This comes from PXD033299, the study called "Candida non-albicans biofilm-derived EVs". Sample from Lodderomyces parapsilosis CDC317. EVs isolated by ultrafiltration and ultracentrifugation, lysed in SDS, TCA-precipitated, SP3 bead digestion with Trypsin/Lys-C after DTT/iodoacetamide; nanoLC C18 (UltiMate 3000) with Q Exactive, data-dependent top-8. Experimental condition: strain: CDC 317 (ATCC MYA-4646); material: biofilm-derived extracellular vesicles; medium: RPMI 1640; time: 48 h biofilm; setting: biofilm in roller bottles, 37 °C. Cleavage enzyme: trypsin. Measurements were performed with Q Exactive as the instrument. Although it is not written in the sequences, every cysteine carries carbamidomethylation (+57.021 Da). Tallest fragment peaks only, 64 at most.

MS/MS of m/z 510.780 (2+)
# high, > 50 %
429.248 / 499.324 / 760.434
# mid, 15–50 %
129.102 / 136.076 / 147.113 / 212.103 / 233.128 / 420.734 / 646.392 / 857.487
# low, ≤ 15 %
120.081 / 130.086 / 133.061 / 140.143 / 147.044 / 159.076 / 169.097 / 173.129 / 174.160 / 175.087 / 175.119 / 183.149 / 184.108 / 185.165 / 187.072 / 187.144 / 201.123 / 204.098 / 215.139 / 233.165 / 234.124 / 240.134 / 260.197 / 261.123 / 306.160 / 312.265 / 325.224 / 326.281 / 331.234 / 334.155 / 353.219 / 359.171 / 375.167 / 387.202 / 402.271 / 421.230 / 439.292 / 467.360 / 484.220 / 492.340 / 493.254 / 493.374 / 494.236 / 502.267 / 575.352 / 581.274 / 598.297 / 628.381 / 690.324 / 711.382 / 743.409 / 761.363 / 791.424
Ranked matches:
  YPNFPAALK (prob. 99%)
Theoretical neutral mass: 1019.5440 Da | Share of listed intensity explained: 73% | Backbone bonds with an ion: 8 of 8 | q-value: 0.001 | Source protein: candidapepsin (CPAR2_701890, G8BKB2) | Protein positions: 183-191 | Species: Candida parapsilosis | Precursor neutral mass: 1019.545 Da | Residues whose order the peaks leave open: none
Interpreted peaks: 147.113 = y1, 260.197 = y2, 331.234 = y3, 402.271 = y4, 499.324 = y5, 646.392 = y6, 760.434 = y7, 857.487 = y8, 429.248 = y8 2+, 261.123 = b2, 375.167 = b3, 690.324 = b6, 761.363 = b7, 129.102 = y1-H2O, 130.086 = y1-NH3, 743.409 = y7-NH3, 420.734 = y8-NH3 2+, 233.128 = a2, 502.267 = precursor-NH3 2+, 169.097 = int(PA), 184.108 = int(PN-CO), 212.103 = int(PN), 240.134 = int(PAA), 353.219 = int(PAAL), 359.171 = int(PNF), 387.202 = int(FPAA), 598.297 = int(PNFPAA), 120.081 = imm F, 136.076 = imm Y